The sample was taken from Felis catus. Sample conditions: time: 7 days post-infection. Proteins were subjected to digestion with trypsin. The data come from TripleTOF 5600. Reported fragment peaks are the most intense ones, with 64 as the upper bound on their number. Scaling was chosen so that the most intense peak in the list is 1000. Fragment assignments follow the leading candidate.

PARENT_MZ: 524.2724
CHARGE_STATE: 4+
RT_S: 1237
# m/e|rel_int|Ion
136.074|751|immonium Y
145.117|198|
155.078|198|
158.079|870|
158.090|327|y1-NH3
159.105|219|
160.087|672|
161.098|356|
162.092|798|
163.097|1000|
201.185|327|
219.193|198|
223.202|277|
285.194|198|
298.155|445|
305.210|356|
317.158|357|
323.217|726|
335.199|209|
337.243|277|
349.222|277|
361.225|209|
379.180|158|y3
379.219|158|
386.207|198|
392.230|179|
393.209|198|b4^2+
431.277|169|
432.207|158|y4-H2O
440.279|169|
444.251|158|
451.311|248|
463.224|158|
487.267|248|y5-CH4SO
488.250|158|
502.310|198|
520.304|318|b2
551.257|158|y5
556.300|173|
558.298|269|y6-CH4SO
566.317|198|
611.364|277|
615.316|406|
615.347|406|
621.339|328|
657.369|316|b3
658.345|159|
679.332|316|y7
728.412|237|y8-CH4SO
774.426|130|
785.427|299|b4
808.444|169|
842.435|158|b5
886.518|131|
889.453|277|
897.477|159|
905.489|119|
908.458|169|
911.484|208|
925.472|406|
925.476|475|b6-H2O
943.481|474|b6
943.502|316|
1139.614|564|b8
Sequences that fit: {"[iTRAQ8plex]-SQHQGTPVYLGATAGM[Oxidation]R": "99%"}
PTMs: an iTRAQ 8-plex tag on the N-terminus and oxidation on M16; Precursor error: -1.2 ppm; Explained intensity: 28%; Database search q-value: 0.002; Source protein: Ectonucleoside triphosphate diphosphohydrolase 1 (ENTPD1, A0ABI7WXF9); Residues: 173-189; Organism: Felis catus; Residues whose order the peaks leave open: S1-Q2, P7-V8, Y9-L10, G11-A12, T13-A14, G15-R17